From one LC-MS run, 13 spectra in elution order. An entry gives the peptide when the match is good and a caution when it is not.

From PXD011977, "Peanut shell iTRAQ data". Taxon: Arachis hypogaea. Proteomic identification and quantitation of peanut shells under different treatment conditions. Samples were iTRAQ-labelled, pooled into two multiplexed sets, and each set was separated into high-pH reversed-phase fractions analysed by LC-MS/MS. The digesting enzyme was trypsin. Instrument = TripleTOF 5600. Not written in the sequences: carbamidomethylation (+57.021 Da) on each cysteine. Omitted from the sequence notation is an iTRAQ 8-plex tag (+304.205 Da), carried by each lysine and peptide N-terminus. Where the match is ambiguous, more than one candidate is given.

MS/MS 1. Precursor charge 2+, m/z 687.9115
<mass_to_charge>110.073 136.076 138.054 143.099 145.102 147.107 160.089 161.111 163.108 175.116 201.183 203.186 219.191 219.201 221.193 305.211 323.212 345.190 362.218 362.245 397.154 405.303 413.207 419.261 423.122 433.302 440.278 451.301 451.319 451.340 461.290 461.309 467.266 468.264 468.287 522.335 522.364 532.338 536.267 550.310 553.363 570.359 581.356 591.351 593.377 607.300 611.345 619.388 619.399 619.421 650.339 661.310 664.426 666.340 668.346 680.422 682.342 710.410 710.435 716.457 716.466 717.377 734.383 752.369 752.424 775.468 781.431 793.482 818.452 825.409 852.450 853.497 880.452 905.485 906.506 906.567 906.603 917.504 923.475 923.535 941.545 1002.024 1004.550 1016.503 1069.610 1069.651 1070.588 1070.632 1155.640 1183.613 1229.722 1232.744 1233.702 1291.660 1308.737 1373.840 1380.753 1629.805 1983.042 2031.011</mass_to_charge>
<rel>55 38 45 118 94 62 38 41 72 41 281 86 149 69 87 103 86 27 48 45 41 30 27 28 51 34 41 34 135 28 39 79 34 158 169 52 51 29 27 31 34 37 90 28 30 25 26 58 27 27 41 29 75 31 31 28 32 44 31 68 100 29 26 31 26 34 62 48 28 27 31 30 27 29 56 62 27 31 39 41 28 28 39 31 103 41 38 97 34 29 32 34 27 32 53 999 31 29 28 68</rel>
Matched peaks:
- 451.319: y1
- 522.364: y2
- 664.426: y4
- 793.482: y5
- 906.567: y6
- 468.287: b1
- 581.356: b2
- 710.410: b3
- 781.431: b4
- 923.535: b6
- 775.468: y5-H2O
- 905.485: b6-H2O
- 440.278: a1
- 553.363: a2
- 1373.840: prec
- 136.076: Imm-Y
Candidates, best first:
1) YIEAAAK at M+1 (confidence 90%)
Precursor neutral mass: 1373.808 Da (M+1 peak)

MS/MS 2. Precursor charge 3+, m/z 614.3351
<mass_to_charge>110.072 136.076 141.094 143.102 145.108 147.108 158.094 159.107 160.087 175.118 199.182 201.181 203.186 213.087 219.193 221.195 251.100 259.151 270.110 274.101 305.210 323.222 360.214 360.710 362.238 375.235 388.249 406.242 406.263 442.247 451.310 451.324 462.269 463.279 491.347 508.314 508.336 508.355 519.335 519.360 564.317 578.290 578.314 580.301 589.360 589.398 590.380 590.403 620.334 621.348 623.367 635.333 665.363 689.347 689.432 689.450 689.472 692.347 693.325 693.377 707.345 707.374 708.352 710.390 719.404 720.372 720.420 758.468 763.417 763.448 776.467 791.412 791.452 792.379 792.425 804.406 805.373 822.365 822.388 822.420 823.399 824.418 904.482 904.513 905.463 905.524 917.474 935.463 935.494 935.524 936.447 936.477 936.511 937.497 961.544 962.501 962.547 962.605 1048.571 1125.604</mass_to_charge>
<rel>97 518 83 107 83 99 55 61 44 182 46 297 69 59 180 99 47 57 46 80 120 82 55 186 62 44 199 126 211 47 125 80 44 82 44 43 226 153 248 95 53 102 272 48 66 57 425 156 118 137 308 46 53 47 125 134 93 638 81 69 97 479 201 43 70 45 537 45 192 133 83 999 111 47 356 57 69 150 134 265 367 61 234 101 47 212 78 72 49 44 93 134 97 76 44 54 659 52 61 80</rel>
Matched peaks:
- 175.118: y1
- 375.235: y3
- 462.269: y4
- 620.334: y6
- 707.374: y7
- 822.388: y8
- 935.494: y9
- 1048.571: y10
- 406.263: b1
- 463.279: b2
- 578.314: b3
- 635.333: b4
- 692.347: b5
- 791.412: b6
- 904.513: b7
- 158.094: y1-NH3
- 689.347: y7-H2O
- 805.373: y8-NH3
- 917.474: y9-H2O
- 708.352: y15-H2O²⁺
- 905.524: b7+i
Candidates, best first:
1) TGN(+0.98)GGVIIDSGTSVTR at M+2 (confidence 90%)
Precursor neutral mass: 1839.983 Da (M+2 peak)

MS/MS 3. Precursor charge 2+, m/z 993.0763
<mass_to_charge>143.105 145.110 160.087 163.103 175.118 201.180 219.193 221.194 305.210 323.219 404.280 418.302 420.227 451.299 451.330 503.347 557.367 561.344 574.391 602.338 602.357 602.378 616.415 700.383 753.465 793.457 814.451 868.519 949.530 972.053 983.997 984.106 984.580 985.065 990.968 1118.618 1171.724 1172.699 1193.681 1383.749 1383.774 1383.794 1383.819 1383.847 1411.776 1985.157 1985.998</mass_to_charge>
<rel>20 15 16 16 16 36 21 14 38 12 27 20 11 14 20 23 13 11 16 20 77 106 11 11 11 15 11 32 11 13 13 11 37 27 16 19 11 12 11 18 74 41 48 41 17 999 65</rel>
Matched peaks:
- 175.118: y1
- 602.357: y6
- 814.451: y8
- 1411.776: y15
- 418.302: b1
- 574.391: b2
- 1171.724: b9
- 1383.794: b11
- 557.367: b2-NH3
- 984.580: prec-NH3²⁺
- 1985.157: prec
Candidates, best first:
1) IRPVGSGLSPN(+0.98)GIGLSR (confidence 65%)
Precursor neutral mass: 1984.138 Da

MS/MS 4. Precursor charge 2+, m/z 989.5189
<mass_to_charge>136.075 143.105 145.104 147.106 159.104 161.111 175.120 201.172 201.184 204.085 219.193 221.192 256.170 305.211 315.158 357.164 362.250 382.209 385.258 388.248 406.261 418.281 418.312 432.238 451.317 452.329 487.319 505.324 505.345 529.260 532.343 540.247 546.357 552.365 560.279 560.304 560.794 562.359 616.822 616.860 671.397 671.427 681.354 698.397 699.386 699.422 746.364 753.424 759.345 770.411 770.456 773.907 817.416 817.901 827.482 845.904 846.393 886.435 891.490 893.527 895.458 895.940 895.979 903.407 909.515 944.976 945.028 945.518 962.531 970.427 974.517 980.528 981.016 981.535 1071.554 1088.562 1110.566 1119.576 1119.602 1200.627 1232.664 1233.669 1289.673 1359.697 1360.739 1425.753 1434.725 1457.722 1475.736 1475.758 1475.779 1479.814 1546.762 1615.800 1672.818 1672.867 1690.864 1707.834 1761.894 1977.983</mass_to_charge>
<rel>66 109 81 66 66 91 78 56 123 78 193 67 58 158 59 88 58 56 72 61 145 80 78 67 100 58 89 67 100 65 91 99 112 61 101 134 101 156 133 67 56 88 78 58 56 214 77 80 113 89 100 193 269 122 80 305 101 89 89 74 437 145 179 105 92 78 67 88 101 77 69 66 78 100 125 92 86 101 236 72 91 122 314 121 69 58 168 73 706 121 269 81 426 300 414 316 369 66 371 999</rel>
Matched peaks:
- 432.238: y5
- 746.364: y9
- 406.261: b1
- 505.324: b2
- 562.359: b3
- 699.422: b4
- 770.456: b5
- 827.482: b6
- 1119.576: b8
- 1232.664: b9
- 616.822: b9²⁺
- 1289.673: b10
- 1360.739: b11
- 1475.736: b12
- 1546.762: b13
- 773.907: b13²⁺
- 817.416: b14²⁺
- 1690.864: b15
- 845.904: b15²⁺
- 895.458: b16²⁺
- 944.976: b17²⁺
- 487.319: b2-H2O
- 1457.722: b12-H2O
- 1615.800: b14-H2O
- 1672.818: b15-H2O
- 886.435: b16-H2O²⁺
- 981.016: prec-NH3²⁺
- 136.075: Imm-Y
- 305.211: tag ion
- 1233.669: b9+i
Candidates, best first:
1) TVGHAGYELGADASGVVA (confidence 99%)
Precursor mass error: +6.2 ppm | Precursor neutral mass: 1977.023 Da | Termini: one end was not made by the enzyme

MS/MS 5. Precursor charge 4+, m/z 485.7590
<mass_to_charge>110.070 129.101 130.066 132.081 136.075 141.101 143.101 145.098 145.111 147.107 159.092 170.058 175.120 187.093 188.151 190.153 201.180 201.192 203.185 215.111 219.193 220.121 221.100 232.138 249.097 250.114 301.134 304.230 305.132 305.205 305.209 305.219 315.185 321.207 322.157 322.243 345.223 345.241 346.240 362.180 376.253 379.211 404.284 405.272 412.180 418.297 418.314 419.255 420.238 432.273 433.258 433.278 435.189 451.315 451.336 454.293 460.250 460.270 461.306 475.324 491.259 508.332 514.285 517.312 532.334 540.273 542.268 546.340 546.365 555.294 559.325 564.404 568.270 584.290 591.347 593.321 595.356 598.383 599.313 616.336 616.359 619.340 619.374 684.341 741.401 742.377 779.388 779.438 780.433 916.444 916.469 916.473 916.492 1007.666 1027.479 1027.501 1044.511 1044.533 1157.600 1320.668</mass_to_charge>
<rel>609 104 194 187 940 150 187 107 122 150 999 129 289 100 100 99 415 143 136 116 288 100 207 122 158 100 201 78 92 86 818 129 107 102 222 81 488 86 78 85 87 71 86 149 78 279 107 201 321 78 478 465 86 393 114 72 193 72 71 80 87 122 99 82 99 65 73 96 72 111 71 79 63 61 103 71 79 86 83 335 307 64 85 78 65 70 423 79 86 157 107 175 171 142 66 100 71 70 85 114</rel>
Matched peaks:
- 175.120: y1
- 232.138: y2
- 345.223: y3
- 460.250: y4
- 559.325: y5
- 616.336: y6
- 916.469: y8
- 1044.511: y9
- 1157.600: y10
- 1320.668: y11
- 433.278: b1
- 619.340: b2
- 215.111: y2-NH3
- 599.313: y6-NH3
- 1027.501: y9-NH3
- 405.272: a1
- 591.347: a2
- 379.211: LQH internal
- 435.189: YGVD internal
- 542.268: YLQH internal
- 110.070: Imm-H
- 136.075: Imm-Y
- 159.092: Imm-W
- 305.209: tag ion
Candidates, best first:
1) QWYLQHYGVDIGR at M+1 (confidence 99%)
Precursor neutral mass: 1939.007 Da (M+1 peak)

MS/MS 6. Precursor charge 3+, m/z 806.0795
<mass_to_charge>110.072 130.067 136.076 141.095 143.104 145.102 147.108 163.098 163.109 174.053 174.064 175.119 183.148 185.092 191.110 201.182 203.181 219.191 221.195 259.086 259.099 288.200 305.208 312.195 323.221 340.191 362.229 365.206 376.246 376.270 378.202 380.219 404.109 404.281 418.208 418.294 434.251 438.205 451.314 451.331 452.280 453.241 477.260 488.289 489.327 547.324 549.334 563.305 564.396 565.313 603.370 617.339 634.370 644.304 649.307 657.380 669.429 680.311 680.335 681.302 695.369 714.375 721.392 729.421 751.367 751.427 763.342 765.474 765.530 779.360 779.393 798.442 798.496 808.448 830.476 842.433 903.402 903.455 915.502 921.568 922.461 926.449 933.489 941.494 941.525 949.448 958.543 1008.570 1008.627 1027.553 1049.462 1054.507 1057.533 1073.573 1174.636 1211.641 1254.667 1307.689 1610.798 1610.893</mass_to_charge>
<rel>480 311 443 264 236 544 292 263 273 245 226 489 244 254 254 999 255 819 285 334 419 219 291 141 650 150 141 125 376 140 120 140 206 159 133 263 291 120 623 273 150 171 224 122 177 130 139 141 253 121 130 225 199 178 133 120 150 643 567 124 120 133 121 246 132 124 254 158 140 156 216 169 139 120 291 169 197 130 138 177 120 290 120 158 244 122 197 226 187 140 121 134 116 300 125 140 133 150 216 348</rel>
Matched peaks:
- 175.119: y1
- 288.200: y2
- 488.289: y4
- 729.421: y6
- 830.476: y7
- 958.543: y8
- 434.251: b1
- 680.311: b3
- 779.393: b4
- 926.449: b5
- 1054.507: b6
- 941.494: y8-NH3
- 305.208: tag ion
Candidates, best first:
1) EMDVFQSTTNQTLQAELR at M+1 (confidence 85%)
Precursor neutral mass: 2415.217 Da (M+1 peak)

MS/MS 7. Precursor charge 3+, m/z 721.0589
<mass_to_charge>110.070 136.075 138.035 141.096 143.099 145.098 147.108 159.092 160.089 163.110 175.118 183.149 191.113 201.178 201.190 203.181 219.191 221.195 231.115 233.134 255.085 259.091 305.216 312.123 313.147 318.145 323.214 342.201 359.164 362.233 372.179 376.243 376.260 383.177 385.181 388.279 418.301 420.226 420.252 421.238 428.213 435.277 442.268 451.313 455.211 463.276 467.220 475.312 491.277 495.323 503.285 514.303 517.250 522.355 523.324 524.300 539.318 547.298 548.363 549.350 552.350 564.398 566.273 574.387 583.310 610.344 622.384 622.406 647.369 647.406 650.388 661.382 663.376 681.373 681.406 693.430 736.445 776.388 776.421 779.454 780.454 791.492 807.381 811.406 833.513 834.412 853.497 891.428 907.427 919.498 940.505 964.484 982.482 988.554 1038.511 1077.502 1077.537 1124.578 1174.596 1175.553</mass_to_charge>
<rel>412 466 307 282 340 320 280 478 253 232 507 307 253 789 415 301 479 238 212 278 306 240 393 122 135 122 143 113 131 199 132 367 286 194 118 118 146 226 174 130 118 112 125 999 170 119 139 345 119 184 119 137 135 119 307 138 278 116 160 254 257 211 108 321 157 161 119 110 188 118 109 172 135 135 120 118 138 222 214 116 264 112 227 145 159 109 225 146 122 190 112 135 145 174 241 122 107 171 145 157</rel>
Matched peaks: no ion series assigned
Candidates, best first: none found
Precursor neutral mass: 2160.155 Da

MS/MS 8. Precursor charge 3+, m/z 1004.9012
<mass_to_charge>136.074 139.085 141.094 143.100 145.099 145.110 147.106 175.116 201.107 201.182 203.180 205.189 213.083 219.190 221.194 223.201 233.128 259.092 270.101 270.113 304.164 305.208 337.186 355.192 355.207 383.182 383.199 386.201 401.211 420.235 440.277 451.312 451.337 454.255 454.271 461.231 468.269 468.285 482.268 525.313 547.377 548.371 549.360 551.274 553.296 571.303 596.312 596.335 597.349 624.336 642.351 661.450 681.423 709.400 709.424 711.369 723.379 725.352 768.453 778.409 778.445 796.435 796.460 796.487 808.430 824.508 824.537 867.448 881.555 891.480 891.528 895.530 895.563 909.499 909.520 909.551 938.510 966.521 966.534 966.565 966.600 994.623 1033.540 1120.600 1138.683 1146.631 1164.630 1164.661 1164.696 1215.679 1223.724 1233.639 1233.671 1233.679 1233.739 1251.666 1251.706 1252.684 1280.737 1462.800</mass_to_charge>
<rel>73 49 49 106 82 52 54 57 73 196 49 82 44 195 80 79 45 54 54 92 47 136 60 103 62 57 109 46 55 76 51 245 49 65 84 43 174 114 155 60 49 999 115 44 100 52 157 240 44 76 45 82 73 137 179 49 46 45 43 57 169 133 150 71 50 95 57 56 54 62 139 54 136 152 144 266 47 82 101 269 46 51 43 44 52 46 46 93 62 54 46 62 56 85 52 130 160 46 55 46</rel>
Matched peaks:
- 451.312: y1
- 548.371: y2
- 661.450: y3
- 824.508: y4
- 895.563: y5
- 994.623: y6
- 1138.683: y8
- 1280.737: y10
- 468.269: b1
- 596.335: b2
- 709.424: b3
- 796.460: b4
- 909.520: b5
- 966.565: b6
- 1164.661: b8
- 1251.706: b9
- 966.534: y17-H2O²⁺
- 778.445: b4-H2O
- 891.528: b5-H2O
- 1146.631: b8-H2O
- 1233.679: b9-H2O
- 440.277: a1
- 681.423: a3
- 768.453: a4
- 553.296: PN(+0.98)GLVA internal
- 136.074: Imm-Y
Candidates, best first:
1) YQLSLGPTSPN(+0.98)GLVAASGVAYLPK (confidence 60%)
2) YQLSLGPTSPNGLVAASGVAYLPK at M+1 (confidence 30%)
Precursor neutral mass: 3011.682 Da

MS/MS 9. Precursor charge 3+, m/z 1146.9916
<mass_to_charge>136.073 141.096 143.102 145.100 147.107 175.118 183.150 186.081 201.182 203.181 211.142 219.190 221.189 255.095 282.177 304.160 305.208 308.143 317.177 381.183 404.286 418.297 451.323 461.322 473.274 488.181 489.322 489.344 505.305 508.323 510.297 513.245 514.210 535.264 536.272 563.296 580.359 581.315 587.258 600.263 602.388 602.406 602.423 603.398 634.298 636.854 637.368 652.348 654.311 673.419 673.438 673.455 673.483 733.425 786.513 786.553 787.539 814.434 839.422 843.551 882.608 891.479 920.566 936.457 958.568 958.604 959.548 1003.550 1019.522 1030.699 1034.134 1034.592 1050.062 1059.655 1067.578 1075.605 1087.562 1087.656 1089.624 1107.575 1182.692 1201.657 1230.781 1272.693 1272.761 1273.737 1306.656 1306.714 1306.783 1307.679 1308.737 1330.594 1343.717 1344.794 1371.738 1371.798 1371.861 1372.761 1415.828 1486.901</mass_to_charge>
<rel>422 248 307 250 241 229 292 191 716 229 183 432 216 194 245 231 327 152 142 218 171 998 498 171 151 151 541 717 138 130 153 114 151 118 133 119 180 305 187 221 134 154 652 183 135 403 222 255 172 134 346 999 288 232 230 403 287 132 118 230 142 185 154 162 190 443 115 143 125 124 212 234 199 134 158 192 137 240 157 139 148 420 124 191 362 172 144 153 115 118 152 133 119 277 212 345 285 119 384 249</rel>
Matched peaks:
- 451.323: y1
- 1030.699: y3
- 1230.781: y5
- 1344.794: y6
- 1415.828: y7
- 1486.901: y8
- 418.297: b1
- 489.344: b2
- 602.423: b3
- 673.455: b4
- 786.553: b5
- 843.551: b6
- 958.604: b7
- 1087.656: b8
- 1201.657: b9
- 1272.693: b10
- 1371.798: b11
- 581.315: PMPIAA internal
Candidates, best first:
1) LALALGDENAVPMPIAAAANEAFKK at M+1 (confidence 55%)
2) LALALGDENAVPMPIAAAAN(+0.98)EAFKK (confidence 45%)
Precursor neutral mass: 3437.953 Da (M+1 peak)

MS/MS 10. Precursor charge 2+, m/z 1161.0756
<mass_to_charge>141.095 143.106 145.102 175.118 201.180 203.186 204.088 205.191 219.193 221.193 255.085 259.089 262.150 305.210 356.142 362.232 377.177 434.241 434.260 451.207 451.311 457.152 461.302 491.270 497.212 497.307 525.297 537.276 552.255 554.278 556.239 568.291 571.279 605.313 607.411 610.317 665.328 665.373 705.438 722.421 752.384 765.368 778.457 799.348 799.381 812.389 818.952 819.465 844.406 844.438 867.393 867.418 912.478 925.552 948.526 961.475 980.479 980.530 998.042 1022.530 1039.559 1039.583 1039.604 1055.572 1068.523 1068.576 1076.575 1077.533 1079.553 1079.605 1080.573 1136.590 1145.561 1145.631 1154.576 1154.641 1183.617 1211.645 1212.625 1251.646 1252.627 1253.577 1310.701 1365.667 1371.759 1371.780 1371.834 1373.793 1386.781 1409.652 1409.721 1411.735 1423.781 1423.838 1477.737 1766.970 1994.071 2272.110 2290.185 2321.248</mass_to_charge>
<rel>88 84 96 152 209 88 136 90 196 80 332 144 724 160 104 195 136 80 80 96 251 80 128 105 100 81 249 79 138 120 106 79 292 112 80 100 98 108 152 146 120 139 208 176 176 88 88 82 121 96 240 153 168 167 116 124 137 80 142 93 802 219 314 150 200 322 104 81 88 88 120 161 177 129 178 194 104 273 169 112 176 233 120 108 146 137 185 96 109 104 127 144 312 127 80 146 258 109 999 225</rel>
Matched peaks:
- 175.118: y1
- 262.150: y2
- 377.177: y3
- 571.279: y5
- 799.381: y7
- 912.478: y8
- 1477.737: y13
- 362.232: b1
- 525.297: b2
- 844.406: b5
- 1253.577: b8
- 1409.652: b10
- 497.307: a2
- 305.210: tag ion
Candidates, best first:
1) GYFGDFFDGVLPMPPN(+0.98)SR (confidence 90%)
Precursor mass error: +9.7 ppm | Precursor neutral mass: 2320.137 Da

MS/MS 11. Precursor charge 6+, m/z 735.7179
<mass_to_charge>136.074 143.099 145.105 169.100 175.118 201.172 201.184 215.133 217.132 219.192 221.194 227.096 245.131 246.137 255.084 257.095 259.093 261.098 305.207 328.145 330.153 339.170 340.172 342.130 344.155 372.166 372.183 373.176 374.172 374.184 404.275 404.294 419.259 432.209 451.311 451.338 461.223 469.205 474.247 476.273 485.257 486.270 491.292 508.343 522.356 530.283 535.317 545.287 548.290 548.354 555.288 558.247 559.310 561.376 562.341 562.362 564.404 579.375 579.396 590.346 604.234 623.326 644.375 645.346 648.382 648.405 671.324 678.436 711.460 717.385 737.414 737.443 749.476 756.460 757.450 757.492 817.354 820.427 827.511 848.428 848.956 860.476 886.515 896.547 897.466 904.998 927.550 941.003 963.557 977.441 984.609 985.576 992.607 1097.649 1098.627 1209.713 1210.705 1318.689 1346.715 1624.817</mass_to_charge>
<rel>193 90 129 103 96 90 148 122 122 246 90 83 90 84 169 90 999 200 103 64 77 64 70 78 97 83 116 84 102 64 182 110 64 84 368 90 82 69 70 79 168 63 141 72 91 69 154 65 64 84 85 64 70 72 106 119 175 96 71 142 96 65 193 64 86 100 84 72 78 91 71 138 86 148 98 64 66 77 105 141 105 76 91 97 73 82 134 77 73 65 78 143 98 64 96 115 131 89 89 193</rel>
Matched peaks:
- 451.311: y1
- 579.375: y2
- 678.436: y3
- 749.476: y4
- 896.547: y5
- 404.275: b1
- 535.317: b2
- 648.405: b3
- 1346.715: b9
- 1624.817: b11
- 848.428: b12²⁺
- 904.998: b13²⁺
- 562.341: y2-NH3
- 992.607: y6-NH3
- 136.074: Imm-Y
- 305.207: tag ion
Candidates, best first:
1) VMLIYDGLHYDALAVSPFEGAPEDFDQTIFAVQK at M+1 (confidence 85%)
Precursor neutral mass: 4408.264 Da (M+1 peak)

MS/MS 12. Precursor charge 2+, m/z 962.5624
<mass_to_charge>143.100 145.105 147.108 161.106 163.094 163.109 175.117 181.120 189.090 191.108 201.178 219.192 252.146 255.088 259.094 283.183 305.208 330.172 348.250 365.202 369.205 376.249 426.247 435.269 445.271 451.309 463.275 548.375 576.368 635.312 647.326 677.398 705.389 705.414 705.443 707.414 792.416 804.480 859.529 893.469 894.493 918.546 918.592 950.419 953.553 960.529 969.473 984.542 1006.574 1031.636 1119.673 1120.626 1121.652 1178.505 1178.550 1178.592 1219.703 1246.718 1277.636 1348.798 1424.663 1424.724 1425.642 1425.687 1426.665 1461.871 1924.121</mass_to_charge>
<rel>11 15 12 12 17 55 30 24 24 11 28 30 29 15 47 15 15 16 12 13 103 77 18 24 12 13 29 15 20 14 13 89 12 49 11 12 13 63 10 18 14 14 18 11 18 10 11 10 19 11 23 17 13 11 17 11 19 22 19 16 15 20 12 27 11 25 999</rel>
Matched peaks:
- 175.117: y1
- 435.269: y3
- 677.398: y5
- 792.416: y6
- 893.469: y7
- 1006.574: y8
- 376.249: b1
- 463.275: b2
- 576.368: b3
- 705.414: b4
- 804.480: b5
- 1246.718: b9
- 445.271: b2-H2O
- 348.250: a1
- 548.375: a3
- 953.553: prec-NH3²⁺
Candidates, best first:
1) ASLEVLITDLEFLR at M+1 (confidence 99%)
Precursor neutral mass: 1923.110 Da (M+1 peak)

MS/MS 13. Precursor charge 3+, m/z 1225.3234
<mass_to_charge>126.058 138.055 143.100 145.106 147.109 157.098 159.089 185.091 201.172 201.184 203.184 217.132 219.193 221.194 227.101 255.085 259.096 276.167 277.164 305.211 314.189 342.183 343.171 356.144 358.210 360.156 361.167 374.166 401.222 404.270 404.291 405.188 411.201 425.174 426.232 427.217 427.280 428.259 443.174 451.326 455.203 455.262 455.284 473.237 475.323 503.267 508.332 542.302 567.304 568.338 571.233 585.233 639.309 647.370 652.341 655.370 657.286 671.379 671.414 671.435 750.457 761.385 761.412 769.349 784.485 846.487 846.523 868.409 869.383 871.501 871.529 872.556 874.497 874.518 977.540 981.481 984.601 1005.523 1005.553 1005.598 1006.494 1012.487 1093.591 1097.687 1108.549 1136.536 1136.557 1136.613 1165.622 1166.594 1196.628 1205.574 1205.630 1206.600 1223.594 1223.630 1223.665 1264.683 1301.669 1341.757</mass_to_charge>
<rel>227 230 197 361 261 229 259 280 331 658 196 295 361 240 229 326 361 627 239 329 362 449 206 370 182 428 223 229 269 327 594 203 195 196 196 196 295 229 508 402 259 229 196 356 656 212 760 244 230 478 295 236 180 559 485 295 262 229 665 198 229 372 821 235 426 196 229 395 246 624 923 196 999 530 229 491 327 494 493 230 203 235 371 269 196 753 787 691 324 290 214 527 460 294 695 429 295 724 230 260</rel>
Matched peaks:
- 451.326: y1
- 508.332: y2
- 671.414: y3
- 784.485: y4
- 871.529: y5
- 984.601: y6
- 1097.687: y7
- 1341.757: y9
- 671.379: y9²⁺
- 475.323: b2
- 647.370: b4
- 761.412: b5
- 874.497: b6
- 1005.523: b7
- 1136.557: b8
- 1223.594: b9
- 1205.574: b9-H2O
- 1206.600: b9-NH3
- 977.540: a7
- 342.183: PPF internal
- 356.144: PEE internal
- 358.210: PFI internal
- 427.217: ISPE internal
- 443.174: SPEE internal
- 455.262: PPFI internal
- 305.211: tag ion
Candidates, best first:
1) VAGDNIMMSPPFIISPEEVDELISIYGK at M+1 (confidence 99%)
Precursor neutral mass: 3672.948 Da (M+1 peak)